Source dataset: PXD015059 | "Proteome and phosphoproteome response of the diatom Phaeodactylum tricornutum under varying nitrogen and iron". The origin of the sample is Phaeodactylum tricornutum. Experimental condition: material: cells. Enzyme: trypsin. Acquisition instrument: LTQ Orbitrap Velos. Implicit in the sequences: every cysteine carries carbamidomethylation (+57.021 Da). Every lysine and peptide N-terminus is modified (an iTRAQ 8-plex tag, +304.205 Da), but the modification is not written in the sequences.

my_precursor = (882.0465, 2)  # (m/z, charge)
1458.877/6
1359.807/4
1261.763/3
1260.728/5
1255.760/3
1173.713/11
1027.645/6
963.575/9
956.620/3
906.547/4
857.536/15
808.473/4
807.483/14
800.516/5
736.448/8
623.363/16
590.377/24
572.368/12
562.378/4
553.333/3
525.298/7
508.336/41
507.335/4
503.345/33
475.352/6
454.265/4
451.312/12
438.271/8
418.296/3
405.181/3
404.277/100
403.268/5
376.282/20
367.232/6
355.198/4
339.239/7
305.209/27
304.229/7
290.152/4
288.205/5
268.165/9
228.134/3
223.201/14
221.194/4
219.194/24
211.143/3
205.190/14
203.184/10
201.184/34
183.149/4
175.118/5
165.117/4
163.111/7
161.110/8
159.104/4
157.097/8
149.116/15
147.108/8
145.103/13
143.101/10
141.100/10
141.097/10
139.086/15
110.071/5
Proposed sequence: VVSPLGVAIDGK (secure, 99%)
Molecular formula: C66[13C]14H139N19[15N]2O22
Mass error: -1.7 ppm
Bonds covered: 10 of 11
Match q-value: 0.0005
Protein match: ATP synthase subunit alpha, chloroplastic (atpA, A0T0F1)
Neutral mass: 1762.078 Da
Stretches of unproven order: P4-L5
Assignments: 451.31 y1; 508.34 y2; 623.36 y3; 736.45 y4; 807.48 y5; 906.55 y6; 963.58 y7; 1173.71 y9; 1260.73 y10; 1359.81 y11; 404.28 b1; 503.35 b2; 590.38 b3; 800.52 b5; 857.54 b6; 956.62 b7; 1027.65 b8; 1255.76 b10; 572.37 b3-H2O; 376.28 a1; 475.35 a2; 562.38 a3; 157.10 int(GV); 183.15 int(PL-CO); 211.14 int(PL); 228.13 int(GVA); 268.17 int(PLG); 355.20 int(SPLG); 367.23 int(PLGV); 438.27 int(PLGVA); 305.21 whole tag